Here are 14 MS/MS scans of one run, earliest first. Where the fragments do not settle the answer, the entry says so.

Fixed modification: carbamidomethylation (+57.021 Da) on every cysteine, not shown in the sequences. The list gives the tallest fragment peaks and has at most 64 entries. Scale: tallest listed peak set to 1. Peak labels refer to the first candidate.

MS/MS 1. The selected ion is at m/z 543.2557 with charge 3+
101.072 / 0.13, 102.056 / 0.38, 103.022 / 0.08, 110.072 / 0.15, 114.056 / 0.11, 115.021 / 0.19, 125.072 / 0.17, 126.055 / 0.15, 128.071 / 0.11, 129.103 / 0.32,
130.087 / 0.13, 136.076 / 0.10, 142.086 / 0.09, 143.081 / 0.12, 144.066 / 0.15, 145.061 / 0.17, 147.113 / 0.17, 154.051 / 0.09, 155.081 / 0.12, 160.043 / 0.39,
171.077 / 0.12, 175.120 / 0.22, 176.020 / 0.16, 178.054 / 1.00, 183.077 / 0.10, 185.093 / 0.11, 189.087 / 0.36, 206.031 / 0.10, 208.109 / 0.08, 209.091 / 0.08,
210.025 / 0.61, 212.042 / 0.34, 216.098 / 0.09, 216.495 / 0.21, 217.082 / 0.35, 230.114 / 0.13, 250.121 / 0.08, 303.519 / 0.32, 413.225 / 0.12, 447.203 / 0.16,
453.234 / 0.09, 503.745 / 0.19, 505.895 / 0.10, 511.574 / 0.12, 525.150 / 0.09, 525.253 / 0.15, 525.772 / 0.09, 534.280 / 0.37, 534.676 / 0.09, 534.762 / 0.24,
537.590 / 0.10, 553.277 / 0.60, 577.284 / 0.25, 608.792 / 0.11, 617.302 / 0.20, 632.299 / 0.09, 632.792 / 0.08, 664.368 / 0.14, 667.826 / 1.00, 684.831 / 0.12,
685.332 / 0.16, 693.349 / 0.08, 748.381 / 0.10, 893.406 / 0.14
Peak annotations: y1 at 175.12, y3 at 413.23, y7 at 893.41, y7^2 at 447.20, y8^2 at 503.75, y9^2 at 577.28, y11^2 at 684.83, b2 at 145.06, y10-18^2 at 632.30, y10-17^2 at 632.79, Imm-Q at 101.07, Imm-H at 110.07, y11^2+i at 685.33
Match: GSNSQFLNNHDHTR isolated at M+1
Match probability: 85%
Other possibilities: none of these - 15%

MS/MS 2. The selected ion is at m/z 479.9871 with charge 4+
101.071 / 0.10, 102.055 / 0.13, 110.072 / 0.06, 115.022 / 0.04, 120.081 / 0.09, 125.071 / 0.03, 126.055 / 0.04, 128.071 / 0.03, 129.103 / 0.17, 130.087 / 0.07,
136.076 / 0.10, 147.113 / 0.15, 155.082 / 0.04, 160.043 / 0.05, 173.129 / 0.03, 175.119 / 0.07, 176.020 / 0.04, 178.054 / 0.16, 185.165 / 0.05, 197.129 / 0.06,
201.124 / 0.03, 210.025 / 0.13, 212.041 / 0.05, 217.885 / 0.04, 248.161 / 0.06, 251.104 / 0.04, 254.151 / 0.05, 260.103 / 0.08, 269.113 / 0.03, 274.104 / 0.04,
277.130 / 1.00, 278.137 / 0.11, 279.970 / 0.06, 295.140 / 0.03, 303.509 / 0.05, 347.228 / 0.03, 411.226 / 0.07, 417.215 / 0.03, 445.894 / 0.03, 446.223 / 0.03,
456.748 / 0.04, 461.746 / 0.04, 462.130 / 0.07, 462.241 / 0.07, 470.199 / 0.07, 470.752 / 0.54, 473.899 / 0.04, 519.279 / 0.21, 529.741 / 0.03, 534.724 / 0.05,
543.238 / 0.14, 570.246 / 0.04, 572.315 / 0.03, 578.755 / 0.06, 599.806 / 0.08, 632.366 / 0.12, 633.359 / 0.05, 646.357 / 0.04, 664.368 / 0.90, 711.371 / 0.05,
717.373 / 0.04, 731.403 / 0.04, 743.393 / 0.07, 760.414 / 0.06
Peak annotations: y1 at 147.11, y3 at 347.23, y5 at 519.28, y6 at 632.37, y7 at 760.41, b9^2 at 543.24, b10^2 at 578.76, y1-18 at 129.10, y1-17 at 130.09, y7-17 at 743.39, b8-17^2 at 470.20, b9-17^2 at 534.72, b10-17^2 at 570.25, Imm-Q at 101.07, Imm-E at 102.06, Imm-H at 110.07, Imm-F at 120.08
Match: FKAHDENNEAQIGDTVK isolated at M+1
Match probability: 90%

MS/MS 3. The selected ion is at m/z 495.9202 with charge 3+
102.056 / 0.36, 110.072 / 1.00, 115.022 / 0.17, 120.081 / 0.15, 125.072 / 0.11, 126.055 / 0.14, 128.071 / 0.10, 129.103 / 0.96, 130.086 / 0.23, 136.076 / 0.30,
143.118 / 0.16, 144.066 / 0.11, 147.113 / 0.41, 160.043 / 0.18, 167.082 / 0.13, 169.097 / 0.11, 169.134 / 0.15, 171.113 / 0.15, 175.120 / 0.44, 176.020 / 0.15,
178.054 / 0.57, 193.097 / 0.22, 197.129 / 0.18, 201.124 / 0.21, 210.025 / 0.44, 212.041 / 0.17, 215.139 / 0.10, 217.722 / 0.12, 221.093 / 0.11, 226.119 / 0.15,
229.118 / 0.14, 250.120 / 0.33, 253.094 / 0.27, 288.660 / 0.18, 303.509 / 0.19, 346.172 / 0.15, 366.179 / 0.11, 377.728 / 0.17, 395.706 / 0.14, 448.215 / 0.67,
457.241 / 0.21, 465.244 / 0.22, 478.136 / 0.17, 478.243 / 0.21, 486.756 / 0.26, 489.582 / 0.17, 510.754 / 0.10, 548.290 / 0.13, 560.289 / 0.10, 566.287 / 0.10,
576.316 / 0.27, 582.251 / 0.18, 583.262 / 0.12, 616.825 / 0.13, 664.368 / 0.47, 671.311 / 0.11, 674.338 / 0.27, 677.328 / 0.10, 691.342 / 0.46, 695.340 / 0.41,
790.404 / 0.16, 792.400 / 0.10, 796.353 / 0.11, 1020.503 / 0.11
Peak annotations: y1 at 175.12, y4 at 448.22, y5 at 576.32, y5^2 at 288.66, y6 at 691.34, y6^2 at 346.17, y7 at 790.40, y7^2 at 395.71, y9 at 1020.50, y9^2 at 510.75, y10^2 at 560.29, y11^2 at 616.83, y12^2 at 674.34, b2 at 253.09, b3 at 366.18, b4 at 465.24, b5 at 566.29, b6 at 695.34, b5-18 at 548.29, b6-18 at 677.33, prec-18^3 at 489.58, Imm-E at 102.06, Imm-H at 110.07
Match: HDLVTEVDKGSER isolated at M+1
Match probability: 99%

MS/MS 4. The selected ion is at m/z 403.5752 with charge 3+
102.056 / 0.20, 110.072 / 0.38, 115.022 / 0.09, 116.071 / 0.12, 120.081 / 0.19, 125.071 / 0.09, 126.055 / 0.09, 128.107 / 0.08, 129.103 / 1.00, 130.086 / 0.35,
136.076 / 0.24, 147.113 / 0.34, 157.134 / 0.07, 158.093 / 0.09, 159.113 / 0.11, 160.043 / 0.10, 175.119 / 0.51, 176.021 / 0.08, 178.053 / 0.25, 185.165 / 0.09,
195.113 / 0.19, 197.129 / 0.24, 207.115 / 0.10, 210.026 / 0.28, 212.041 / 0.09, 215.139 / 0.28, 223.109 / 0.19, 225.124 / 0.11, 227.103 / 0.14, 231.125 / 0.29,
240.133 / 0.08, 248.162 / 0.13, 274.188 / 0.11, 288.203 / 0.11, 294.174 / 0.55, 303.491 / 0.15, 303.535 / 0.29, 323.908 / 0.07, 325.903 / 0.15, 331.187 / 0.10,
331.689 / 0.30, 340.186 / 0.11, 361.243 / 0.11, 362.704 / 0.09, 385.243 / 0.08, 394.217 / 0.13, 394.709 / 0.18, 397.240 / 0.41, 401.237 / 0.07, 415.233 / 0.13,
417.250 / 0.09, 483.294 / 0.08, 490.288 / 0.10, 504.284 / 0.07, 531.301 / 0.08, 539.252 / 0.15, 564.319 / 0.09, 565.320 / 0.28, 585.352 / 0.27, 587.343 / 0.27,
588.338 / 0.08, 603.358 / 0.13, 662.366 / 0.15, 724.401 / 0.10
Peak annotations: y1 at 147.11, y2 at 248.16, y3 at 361.24, y4 at 490.29, y5 at 587.34, y5^2 at 294.17, y6 at 724.40, y6^2 at 362.70, y8^2 at 483.29, b9^2 at 531.30, y1-18 at 129.10, y1-17 at 130.09, y2-17^2 at 116.07, b2-18 at 225.12, b5-18 at 603.36, b7-18^2 at 415.23, a1 at 102.06, a2 at 215.14, prec-18^3 at 397.24, internal PEI at 340.19, Imm-H at 110.07
Match: ELLKHPEITK isolated at M+1
Match probability: 99%

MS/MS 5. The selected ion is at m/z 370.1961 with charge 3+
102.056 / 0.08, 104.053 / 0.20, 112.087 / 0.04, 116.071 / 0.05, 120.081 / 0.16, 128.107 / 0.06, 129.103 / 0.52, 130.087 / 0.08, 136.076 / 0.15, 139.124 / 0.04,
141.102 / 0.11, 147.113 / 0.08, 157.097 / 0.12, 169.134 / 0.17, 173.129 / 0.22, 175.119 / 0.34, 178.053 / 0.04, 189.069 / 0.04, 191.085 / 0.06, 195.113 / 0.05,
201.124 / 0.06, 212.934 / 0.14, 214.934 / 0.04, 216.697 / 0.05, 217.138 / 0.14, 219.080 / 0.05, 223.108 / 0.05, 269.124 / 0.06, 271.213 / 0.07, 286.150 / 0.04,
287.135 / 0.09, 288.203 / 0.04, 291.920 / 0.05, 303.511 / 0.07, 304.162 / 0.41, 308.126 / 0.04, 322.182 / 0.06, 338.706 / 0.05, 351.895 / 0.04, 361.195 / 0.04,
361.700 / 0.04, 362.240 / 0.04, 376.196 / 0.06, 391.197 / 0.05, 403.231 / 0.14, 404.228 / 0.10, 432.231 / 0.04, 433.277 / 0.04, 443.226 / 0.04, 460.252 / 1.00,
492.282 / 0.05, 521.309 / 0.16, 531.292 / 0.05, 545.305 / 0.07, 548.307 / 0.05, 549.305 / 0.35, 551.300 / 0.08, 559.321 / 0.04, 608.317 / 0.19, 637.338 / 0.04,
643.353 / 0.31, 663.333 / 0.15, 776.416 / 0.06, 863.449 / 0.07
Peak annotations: y1 at 147.11, y3 at 362.24, y4 at 433.28, y5 at 548.31, y6 at 663.33, y7 at 776.42, y8 at 863.45, y8^2 at 432.23, y1-18 at 129.10, y1-17 at 130.09, a2 at 217.14, Imm-M at 104.05
Match: IMSLDDASKK isolated at M+1
Match probability: 90%

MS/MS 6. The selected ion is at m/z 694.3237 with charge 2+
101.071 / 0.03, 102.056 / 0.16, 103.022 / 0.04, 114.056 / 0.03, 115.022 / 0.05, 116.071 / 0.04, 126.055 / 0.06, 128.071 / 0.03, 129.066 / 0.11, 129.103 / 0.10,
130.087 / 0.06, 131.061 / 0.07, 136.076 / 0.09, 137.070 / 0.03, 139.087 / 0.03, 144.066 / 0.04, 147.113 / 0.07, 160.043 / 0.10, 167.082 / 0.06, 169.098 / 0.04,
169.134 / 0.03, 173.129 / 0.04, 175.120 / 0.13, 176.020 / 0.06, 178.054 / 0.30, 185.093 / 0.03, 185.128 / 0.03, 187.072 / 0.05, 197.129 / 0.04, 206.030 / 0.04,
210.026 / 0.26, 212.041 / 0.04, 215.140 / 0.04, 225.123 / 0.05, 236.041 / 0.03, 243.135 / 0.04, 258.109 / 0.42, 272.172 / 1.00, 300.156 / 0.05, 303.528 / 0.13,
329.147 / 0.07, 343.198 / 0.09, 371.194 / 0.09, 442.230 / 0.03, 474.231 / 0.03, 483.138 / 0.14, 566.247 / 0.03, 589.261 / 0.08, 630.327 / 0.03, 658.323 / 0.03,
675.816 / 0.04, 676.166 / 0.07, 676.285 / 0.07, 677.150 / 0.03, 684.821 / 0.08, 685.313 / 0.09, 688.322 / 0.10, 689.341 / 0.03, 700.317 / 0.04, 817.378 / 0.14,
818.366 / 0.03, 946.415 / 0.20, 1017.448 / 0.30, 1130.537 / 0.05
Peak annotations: nothing assigned
Match: no reliable match

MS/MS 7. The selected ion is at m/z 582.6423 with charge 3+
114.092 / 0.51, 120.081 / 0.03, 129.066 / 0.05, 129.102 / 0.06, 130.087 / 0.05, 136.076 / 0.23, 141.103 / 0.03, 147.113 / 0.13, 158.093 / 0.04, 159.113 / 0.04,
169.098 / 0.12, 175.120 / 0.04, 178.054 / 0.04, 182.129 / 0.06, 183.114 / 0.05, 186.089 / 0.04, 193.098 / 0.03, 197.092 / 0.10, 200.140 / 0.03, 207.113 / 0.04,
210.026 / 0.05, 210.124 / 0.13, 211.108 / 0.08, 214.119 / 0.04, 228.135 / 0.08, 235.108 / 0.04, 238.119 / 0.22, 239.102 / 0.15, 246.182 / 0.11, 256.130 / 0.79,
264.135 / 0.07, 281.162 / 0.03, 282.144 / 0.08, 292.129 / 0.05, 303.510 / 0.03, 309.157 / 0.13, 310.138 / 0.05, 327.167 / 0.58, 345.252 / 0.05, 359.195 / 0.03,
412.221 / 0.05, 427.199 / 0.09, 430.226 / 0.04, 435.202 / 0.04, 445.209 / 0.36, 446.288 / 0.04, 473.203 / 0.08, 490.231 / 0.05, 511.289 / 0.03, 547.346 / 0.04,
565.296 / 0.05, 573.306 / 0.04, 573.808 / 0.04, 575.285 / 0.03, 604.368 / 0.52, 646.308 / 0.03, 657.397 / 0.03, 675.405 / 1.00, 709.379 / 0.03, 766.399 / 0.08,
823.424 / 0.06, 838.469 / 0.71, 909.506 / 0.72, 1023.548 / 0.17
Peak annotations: y1 at 147.11, y4 at 435.20, y13^2 at 709.38, y14^2 at 766.40, y15^2 at 823.42, b2 at 214.12, y1-18 at 129.10, y1-17 at 130.09, b2-17 at 197.09
Match: VNNTEEGRLALIGACK isolated at M+1
Match probability: 75%
Other possibilities: none of these - 25%

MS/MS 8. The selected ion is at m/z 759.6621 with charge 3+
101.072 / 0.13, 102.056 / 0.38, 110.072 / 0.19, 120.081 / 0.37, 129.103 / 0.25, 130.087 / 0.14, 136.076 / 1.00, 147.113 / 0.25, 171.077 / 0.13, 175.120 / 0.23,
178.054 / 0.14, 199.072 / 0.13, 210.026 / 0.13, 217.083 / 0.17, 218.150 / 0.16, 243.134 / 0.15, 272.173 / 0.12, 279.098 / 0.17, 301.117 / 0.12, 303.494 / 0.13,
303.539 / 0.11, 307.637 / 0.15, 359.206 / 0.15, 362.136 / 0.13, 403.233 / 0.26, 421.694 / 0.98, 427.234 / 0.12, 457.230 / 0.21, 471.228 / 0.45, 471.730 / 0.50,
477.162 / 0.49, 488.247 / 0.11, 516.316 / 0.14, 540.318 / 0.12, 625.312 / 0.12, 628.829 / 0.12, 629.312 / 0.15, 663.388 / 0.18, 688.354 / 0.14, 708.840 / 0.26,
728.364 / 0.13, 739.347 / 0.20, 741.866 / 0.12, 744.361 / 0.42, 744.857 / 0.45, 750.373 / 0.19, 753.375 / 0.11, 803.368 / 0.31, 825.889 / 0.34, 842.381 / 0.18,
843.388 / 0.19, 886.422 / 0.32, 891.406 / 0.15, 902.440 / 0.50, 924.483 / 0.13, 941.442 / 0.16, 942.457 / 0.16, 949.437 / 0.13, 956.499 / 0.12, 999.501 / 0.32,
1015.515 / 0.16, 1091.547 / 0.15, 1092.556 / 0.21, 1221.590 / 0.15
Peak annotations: y1 at 175.12, y2 at 272.17, y3 at 359.21, y4 at 488.25, y5 at 625.31, y6 at 739.35, y7 at 886.42, y8 at 999.50, y11^2 at 628.83, y12^2 at 708.84, y13^2 at 744.36, y15^2 at 891.41, b2 at 217.08, y4-17 at 471.23, b2-18 at 199.07, b3-18 at 362.14, b4-18 at 477.16, a1 at 102.06, Imm-H at 110.07, Imm-F at 120.08, Imm-Y at 136.08, y13^2+i at 744.86
Match: ESYDM[Oxidation]FACSGILFNHESPR isolated at M+1
Match probability: 99%

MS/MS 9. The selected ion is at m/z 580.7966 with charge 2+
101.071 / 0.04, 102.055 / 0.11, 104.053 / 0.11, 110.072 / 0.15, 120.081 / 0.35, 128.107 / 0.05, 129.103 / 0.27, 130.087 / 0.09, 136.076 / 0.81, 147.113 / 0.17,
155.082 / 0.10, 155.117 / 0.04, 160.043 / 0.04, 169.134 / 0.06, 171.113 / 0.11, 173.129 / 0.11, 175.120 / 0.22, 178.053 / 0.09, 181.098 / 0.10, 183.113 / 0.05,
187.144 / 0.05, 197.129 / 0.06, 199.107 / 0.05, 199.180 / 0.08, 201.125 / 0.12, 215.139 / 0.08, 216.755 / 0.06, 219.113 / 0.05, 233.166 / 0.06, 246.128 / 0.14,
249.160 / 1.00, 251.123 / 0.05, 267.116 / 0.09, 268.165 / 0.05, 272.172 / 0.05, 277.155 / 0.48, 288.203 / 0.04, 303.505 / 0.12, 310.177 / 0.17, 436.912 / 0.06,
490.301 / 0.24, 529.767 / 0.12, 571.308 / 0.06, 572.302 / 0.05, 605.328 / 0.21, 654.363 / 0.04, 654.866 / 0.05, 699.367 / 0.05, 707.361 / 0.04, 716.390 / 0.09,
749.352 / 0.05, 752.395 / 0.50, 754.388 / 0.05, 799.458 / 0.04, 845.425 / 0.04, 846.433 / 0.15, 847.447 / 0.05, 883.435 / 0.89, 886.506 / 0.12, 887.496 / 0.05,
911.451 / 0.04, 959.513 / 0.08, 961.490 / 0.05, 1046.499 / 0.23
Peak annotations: y1 at 175.12, y2 at 288.20, y4 at 490.30, y5 at 605.33, y6 at 752.40, y7 at 883.44, y8 at 1046.50, b2 at 277.16, a2 at 249.16, internal TL-28 at 187.14, internal TL-18 at 197.13, internal TL at 215.14, Imm-M at 104.05, Imm-F at 120.08, Imm-Y at 136.08
Match: IYMFDTTLR isolated at M+1
Match probability: 99%

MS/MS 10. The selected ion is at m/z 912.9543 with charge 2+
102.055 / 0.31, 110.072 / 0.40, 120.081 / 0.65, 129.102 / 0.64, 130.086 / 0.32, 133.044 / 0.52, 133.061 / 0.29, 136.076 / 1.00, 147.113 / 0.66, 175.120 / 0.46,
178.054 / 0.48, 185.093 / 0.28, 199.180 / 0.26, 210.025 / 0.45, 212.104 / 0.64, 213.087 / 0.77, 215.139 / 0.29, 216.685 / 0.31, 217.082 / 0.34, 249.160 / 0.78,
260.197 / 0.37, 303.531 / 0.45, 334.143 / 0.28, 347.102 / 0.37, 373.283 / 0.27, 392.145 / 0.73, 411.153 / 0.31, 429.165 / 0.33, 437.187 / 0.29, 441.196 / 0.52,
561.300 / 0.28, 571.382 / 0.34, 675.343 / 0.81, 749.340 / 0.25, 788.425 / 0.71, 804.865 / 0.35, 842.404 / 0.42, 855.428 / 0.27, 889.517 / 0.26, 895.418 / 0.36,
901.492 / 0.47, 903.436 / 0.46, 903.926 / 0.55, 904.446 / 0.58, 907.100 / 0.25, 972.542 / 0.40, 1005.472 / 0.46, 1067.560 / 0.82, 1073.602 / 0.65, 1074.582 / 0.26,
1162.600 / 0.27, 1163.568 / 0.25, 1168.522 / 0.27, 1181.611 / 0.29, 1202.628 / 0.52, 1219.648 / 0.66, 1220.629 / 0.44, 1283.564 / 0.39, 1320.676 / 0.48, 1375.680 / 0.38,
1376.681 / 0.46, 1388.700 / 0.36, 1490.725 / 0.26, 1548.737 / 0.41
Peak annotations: y1 at 147.11, y2 at 260.20, y10 at 1067.56, y16^2 at 855.43, b2 at 212.10, y1-18 at 129.10, y1-17 at 130.09, y9-18 at 889.52, b4-17 at 411.15, prec-18^2 at 903.44, internal PDTD at 429.17, Imm-C(cam) at 133.04, Imm-Y at 136.08
Match: NPDTDTICSAIAYAALK isolated at M+1
Match probability: 60%
Other possibilities: N[Deamidated]PDTDTICSAIAYAALK - 20%; none of these - 20%

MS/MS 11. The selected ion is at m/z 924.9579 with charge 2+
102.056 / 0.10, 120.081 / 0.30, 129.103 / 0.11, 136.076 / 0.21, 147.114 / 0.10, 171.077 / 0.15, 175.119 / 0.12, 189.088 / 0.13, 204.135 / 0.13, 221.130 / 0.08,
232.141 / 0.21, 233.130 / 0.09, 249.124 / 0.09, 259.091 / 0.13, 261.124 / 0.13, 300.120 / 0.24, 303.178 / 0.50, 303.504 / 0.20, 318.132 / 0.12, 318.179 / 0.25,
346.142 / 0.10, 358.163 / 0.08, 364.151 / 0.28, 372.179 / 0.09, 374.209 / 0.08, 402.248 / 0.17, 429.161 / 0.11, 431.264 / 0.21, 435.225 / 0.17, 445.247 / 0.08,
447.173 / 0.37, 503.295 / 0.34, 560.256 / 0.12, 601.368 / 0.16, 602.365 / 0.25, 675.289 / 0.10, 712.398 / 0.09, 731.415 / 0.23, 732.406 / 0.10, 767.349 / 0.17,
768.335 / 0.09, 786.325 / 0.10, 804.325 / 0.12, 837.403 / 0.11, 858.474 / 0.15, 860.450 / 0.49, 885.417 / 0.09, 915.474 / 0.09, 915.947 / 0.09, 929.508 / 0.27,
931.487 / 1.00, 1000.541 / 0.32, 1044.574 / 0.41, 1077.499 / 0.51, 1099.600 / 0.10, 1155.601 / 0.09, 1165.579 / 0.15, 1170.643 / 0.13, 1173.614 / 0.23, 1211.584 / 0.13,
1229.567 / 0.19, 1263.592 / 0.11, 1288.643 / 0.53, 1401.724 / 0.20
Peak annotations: y1 at 175.12, y2 at 232.14, y3 at 303.18, y5 at 503.30, y6 at 602.37, y8 at 860.45, y9 at 931.49, y10 at 1044.57, y11 at 1173.61, y12 at 1288.64, y13 at 1401.72, b2 at 189.09, b3 at 318.13, b4 at 447.17, b5 at 560.26, b6 at 675.29, b7 at 804.33, y11-18 at 1155.60, b2-18 at 171.08, b3-18 at 300.12, b4-18 at 429.16, internal EE at 259.09, internal ELD at 358.16, internal EEL at 372.18, Imm-E at 102.06
Match: STEELDELAEEVSLAGR isolated at M+1
Match probability: 99%

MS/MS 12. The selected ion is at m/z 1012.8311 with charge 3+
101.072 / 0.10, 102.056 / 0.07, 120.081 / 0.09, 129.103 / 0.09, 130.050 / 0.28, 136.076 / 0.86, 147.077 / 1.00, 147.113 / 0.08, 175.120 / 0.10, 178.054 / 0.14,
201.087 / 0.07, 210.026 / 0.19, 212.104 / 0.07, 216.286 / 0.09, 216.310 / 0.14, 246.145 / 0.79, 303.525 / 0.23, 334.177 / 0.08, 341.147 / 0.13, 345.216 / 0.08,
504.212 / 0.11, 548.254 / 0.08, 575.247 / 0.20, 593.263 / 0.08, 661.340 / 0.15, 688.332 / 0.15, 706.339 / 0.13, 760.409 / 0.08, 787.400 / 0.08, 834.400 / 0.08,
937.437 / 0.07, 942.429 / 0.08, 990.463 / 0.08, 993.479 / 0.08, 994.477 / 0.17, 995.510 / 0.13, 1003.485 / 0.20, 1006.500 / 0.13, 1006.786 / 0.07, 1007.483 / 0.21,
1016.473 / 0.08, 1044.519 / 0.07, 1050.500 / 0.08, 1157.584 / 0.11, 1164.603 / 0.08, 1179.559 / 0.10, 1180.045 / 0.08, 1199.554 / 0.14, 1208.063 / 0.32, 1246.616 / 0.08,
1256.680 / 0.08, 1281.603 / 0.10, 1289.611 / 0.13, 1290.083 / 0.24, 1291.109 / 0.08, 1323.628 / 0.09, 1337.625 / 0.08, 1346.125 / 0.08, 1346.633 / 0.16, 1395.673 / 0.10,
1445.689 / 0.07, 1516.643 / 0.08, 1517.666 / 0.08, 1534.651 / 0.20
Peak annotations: y1 at 147.08, y2 at 246.15, y3 at 345.22, b2 at 201.09, b6 at 593.26, b7 at 706.34, b14 at 1534.65, b22^2 at 1179.56, b23^2 at 1208.06, b25^2 at 1346.13, b26^2 at 1395.67, y1-17 at 130.05, y7-17 at 760.41, b4-18 at 341.15, b5-18 at 504.21, b6-18 at 575.25, b7-18 at 688.33, b8-18 at 787.40, b14-18 at 1516.64, b23-17^2 at 1199.55, b25-17^2 at 1337.63, a1 at 102.06, prec-18^3 at 1006.50, internal GYL at 334.18, internal PMVGY at 548.25, internal PMVGYL at 661.34, Imm-Q at 101.07, Imm-Y at 136.08, b25^2+i at 1346.63
Match: EAGTYAIVCETHSDPKDGVPMVGYLVVQ isolated at M+1
Match probability: 90%

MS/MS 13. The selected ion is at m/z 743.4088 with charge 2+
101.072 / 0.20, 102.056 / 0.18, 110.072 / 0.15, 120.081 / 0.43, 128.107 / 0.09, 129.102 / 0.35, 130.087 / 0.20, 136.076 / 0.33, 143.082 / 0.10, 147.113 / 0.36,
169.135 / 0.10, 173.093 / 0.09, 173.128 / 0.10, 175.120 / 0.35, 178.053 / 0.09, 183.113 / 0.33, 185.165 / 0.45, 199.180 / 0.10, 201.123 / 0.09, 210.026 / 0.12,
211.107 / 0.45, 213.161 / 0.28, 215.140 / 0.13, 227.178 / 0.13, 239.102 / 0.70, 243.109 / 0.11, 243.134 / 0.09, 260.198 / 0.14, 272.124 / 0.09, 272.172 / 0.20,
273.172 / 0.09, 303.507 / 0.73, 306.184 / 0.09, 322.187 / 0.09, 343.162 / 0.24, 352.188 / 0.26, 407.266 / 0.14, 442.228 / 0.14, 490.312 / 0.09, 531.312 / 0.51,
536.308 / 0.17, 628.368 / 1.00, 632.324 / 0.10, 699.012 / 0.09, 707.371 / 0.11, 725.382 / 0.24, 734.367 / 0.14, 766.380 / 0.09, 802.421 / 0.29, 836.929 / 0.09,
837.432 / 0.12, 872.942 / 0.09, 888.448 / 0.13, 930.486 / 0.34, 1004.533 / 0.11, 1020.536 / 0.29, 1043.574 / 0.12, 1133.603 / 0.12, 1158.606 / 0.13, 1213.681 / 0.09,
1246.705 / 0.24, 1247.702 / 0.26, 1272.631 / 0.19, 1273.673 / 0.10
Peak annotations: y1 at 175.12, y2 at 322.19, y4 at 632.32, y6 at 802.42, y7 at 930.49, y8 at 1043.57, y9 at 1158.61, y10 at 1272.63, b2 at 213.16, b4 at 442.23, a2 at 185.17, internal LND at 343.16, Imm-Q at 101.07, Imm-F at 120.08, Imm-Y at 136.08
Match: VLNDIQGLYFFR isolated at M+1
Match probability: 99%

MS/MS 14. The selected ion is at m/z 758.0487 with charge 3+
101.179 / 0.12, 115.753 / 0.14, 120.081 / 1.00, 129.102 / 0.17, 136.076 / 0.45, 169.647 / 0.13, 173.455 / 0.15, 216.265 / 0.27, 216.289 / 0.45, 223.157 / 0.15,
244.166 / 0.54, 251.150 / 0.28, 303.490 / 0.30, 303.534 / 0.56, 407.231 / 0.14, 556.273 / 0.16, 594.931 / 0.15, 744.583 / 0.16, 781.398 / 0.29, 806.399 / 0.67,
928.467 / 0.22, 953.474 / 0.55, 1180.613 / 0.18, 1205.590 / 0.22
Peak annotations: y2 at 244.17, y3 at 407.23, y6 at 781.40, y7 at 928.47, y9 at 1205.59, b2 at 251.15, b7 at 806.40, b8 at 953.47, b10 at 1180.61, y1-18 at 129.10, a2 at 223.16, Imm-F at 120.08, Imm-Y at 136.08
Match: HLPETLDFLNYFM[Oxidation]LNYPK isolated at M+1
Match probability: 99%

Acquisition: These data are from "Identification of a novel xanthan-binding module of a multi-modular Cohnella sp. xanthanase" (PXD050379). Source species: Cohnella sp. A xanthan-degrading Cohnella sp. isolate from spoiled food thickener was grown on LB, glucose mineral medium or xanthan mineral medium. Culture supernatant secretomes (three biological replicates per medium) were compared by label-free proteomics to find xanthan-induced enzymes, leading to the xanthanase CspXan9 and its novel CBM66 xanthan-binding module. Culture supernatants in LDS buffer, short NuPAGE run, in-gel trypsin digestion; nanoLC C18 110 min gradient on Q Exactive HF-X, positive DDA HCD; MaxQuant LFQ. The protease used was trypsin. The method of fragmentation was HCD.